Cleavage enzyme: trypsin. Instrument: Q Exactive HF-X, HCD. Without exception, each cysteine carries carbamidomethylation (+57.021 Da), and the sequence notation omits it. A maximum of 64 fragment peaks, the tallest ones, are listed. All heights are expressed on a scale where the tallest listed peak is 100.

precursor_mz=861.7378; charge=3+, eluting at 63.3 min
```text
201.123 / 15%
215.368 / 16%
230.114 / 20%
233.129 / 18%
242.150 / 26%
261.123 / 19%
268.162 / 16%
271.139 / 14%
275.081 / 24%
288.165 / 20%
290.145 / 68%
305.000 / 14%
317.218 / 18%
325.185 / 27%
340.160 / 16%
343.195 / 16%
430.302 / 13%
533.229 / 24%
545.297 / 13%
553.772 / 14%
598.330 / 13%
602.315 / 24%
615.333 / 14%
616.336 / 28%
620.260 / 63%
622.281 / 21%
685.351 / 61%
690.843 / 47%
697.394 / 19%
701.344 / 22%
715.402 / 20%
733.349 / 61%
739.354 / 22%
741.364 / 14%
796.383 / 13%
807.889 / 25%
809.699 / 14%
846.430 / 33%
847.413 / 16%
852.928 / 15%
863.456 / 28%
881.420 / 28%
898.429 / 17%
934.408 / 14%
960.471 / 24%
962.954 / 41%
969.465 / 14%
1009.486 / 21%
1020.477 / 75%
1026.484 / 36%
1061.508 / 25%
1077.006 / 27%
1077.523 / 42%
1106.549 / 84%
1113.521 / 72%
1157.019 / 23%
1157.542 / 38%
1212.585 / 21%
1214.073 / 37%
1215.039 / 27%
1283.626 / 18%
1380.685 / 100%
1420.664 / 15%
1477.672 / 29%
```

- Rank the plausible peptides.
  GVNCIDYFHGGEKPYLISGADDR
Reliability: 99%

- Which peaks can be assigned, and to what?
  1106.549 (y10), 1020.477 (y18(2+)), 290.145 (y2), 620.260 (y6), 733.349 (y7), 962.954 (y17(2+)), 1214.073 (y21(2+)), 846.430 (y8), 1477.672 (b13), 881.420 (y16(2+)), 1077.006 (y19(2+)), 807.889 (y15(2+)), 533.229 (y5), 1157.019 (y20(2+)), 739.354 (y14(2+)), 1009.486 (y9), 553.772 (y10(2+)), 271.139 (b3), 809.699 (y21(3+))